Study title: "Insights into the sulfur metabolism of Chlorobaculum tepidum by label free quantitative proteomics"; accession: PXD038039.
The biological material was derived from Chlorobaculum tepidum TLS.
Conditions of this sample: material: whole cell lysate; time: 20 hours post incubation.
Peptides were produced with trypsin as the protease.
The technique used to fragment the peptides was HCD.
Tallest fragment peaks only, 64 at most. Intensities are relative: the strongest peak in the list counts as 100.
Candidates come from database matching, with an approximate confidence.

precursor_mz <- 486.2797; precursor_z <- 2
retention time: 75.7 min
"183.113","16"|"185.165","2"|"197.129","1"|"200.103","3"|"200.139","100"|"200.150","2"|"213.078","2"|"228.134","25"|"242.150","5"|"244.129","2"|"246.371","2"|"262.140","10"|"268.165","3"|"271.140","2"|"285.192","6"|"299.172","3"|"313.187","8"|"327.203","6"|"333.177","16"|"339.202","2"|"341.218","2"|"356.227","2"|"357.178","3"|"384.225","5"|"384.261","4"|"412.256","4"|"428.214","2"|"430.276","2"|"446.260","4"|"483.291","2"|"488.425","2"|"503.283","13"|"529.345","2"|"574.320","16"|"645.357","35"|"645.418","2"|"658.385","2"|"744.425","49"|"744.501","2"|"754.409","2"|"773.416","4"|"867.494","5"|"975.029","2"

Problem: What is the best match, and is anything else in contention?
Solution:
#1 NIVAAGLADK, 99%

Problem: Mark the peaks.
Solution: 262.140: y2 +DK; 333.177: y3 +A; 446.260: y4 +L; 503.283: y5 +G; 574.320: y6 +A; 645.357: y7 +A; 744.425: y8 +V; 228.134: b2 +NI; 327.203: b3 +V; 244.129: y2-H2O; 200.139: a2; 200.103: int. AAG; 242.150: int. VAA; 299.172: int. VAAG; 313.187: int. AAGL; 357.178: int. GLAD
Likely co-fragmented peptide: SLDEVGVVR, charge 2, m/z 487.27; its peaks: 430.276: y4; 529.345: y5; 658.385: y6; 773.416: y7